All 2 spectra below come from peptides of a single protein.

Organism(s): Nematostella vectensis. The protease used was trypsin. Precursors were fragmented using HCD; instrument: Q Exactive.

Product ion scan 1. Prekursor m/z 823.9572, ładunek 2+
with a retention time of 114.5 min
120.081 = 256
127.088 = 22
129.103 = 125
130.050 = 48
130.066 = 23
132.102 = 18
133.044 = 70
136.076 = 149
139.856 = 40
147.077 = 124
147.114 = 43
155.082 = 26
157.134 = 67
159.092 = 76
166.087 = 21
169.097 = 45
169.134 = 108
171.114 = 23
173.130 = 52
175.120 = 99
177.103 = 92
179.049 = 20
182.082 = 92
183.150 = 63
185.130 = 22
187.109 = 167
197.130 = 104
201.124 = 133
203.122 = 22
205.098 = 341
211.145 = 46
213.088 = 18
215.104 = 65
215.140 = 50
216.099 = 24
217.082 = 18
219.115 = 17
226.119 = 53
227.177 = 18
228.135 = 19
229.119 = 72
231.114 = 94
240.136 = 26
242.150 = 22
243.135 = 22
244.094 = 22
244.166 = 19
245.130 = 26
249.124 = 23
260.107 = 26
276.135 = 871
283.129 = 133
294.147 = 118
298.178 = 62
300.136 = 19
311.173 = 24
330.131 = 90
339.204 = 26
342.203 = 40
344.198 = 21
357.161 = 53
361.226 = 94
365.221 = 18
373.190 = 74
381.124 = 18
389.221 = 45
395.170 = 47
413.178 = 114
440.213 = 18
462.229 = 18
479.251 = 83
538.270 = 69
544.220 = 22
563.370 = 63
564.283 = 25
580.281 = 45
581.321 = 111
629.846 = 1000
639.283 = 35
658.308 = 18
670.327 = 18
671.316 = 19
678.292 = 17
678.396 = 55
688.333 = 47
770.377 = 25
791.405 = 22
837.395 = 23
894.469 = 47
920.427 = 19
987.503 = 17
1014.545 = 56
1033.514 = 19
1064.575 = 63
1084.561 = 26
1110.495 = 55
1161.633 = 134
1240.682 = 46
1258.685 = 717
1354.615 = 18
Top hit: GFAIPPGITDDLFKR
Chance of being right: 99%
Labelled peaks:
629.85,y11++
276.14,b3
1258.69,y11
205.10,b2
120.08,F immonium
1161.63,y10
201.12,DL-CO internal
581.32,y10++
197.13,IT-H2O internal
175.12,y1
361.23,a4
177.10,a2
229.12,DL internal
157.13,AI-CO internal
1064.58,y9
563.37,y4
183.15,IP-CO internal
678.40,y5
215.14,IT internal
894.47,y7
1240.68,y11-H2O
211.15,IP internal
389.22,b4
155.08,PG internal
171.11,GI internal
127.09,PG-CO internal
185.13,AI internal
217.08,TD internal
365.22,IPPG internal
219.12,FA internal

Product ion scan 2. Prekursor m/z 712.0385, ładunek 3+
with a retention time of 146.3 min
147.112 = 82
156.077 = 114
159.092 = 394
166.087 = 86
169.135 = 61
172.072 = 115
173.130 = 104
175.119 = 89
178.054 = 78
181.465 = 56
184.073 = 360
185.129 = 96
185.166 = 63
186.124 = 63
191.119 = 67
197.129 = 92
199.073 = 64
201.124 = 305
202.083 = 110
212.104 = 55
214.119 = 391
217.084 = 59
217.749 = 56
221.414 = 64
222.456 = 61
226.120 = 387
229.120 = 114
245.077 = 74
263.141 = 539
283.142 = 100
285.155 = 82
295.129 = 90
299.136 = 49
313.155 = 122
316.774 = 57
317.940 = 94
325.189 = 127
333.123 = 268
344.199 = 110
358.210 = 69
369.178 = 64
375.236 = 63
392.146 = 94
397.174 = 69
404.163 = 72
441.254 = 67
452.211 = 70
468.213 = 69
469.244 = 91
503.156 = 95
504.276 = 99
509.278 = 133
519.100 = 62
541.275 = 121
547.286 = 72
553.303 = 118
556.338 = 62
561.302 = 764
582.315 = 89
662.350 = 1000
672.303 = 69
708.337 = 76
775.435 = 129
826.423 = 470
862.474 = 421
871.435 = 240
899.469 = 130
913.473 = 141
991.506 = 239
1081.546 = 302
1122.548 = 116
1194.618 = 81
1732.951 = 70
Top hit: IKDIWQEVMESLTGESLR
Chance of being right: 99%
Labelled peaks:
662.35,y6
561.30,y5
862.47,y8
159.09,W immonium
871.44,b15-H2O++
991.51,y9
913.47,b7
775.44,y7
1122.55,y10
504.28,y4
175.12,y1
358.21,y3-NH3
375.24,y3

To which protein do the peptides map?
Acid phosphatase (NEMVEDRAFT_v1g239170, A7RLP2).

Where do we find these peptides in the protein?
GFAIPPGITDDLFKR (285-299), IKDIWQEVMESLTGESLR (329-346).

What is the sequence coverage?
33 of 460 residues covered (7%).